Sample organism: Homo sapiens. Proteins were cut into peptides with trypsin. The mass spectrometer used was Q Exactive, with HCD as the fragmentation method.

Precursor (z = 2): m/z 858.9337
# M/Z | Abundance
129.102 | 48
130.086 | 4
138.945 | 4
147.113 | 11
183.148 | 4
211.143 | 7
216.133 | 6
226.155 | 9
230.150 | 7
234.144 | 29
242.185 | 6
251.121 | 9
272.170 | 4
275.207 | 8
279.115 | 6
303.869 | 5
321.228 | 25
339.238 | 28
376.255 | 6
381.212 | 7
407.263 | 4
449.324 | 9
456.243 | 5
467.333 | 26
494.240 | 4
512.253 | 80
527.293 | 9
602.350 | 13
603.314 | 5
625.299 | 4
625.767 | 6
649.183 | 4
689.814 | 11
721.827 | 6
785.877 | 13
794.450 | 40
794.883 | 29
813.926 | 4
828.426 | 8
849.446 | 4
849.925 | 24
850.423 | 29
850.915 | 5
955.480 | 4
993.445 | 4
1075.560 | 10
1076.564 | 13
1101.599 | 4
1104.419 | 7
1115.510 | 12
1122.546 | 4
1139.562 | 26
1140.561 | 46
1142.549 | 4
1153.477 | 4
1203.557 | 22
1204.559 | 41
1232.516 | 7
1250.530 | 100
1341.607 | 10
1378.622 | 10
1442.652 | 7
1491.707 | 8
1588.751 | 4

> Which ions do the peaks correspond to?
147.113 y1 | 275.207 y2 | 376.255 y3 | 602.350 y5 | 993.445 y8 | 1153.477 y9 | 1250.530 y10 | 625.767 y10^2 | 1378.622 y11 | 689.814 y11^2 | 1491.707 y12 | 1588.751 y13 | 794.883 y13^2 | 226.155 b2 | 339.238 b3 | 467.333 b4 | 955.480 b8 | 1115.510 b9 | 1341.607 b11 | 1442.652 b12 | 721.827 b12^2 | 785.877 b13^2 | 129.102 y1-H2O | 130.086 y1-NH3 | 1232.516 y10-H2O | 321.228 b3-H2O | 449.324 b4-H2O | 849.925 p-H2O^2 | 850.423 p-NH3^2 | 183.148 int(PL-CO) | 211.143 int(PL) | 230.150 int(TK) | 242.185 int(LK) | 456.243 int(PETK) | 649.183 int(PC[Carbamidomethyl]C[Carbamidomethyl]AC[Carbamidomethyl])

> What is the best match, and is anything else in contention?
1. KPLKPC[Carbamidomethyl]C[Carbamidomethyl]AC[Carbamidomethyl]PETKK (confidence 99%)

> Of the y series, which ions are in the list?
y1, y2, y3, y5, y8, y9, y10, y11, y12 and y13.

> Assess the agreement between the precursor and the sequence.
Against the calculated m/z of 858.9333, the error is +0.4 ppm.

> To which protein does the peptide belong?
Cytochrome c oxidase copper chaperone (COX17, Q14061), residues 18 to 31.

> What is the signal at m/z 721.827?
The ion b12^2 accounts for m/z 721.827: the first 12 residues (KPLKPCCACPET), charge 2+.